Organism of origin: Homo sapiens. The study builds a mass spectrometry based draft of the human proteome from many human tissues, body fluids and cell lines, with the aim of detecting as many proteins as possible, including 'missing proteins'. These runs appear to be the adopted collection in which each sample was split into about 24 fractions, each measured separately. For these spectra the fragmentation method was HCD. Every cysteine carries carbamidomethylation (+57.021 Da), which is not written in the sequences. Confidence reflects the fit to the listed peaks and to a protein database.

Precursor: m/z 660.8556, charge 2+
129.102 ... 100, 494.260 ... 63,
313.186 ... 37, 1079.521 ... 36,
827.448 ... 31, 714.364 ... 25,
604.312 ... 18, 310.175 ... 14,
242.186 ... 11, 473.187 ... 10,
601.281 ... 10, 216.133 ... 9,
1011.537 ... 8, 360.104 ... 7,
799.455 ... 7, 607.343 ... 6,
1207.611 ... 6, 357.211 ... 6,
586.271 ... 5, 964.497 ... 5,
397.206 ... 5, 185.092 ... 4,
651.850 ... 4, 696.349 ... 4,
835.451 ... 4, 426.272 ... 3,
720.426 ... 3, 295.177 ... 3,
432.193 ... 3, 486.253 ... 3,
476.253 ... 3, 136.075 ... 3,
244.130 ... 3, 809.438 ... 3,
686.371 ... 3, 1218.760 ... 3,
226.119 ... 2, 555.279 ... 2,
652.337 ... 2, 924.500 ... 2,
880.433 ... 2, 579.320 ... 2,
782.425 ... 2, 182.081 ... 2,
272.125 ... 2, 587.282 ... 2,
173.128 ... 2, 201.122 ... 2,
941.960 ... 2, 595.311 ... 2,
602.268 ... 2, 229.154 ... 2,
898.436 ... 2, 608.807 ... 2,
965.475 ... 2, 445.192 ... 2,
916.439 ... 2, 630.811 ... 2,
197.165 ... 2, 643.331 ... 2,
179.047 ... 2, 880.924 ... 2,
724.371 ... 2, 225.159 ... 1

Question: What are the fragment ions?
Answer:
182.08	y1
310.18	y2
397.21	y3
494.26	y4
607.34	y5
720.43	y6
835.45	y7
964.50	y8
1079.52	y9
1207.61	y10
604.31	y10(2+)
242.19	b2
357.21	b3
486.25	b4
601.28	b5
714.36	b6
827.45	b7
924.50	b8
1011.54	b9
476.25	y4-H2O
595.31	y10-H2O(2+)
225.16	b2-NH3
696.35	b6-H2O
809.44	b7-H2O
686.37	a6
799.46	a7
651.85	p-H2O(2+)
652.34	p-NH3(2+)
185.09	int(PS)
216.13	int(SK)
244.13	int(KD)
295.18	int(PSK-H2O)
313.19	int(PSK)
360.10	int(DED)
426.27	int(LPSK)
473.19	int(DEDL)
136.08	imm(Y)

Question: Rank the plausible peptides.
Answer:
  LKDEDLLPSKY, probability 99%

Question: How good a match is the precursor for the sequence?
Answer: Theoretical m/z = 660.8559, thus error = -0.5 ppm.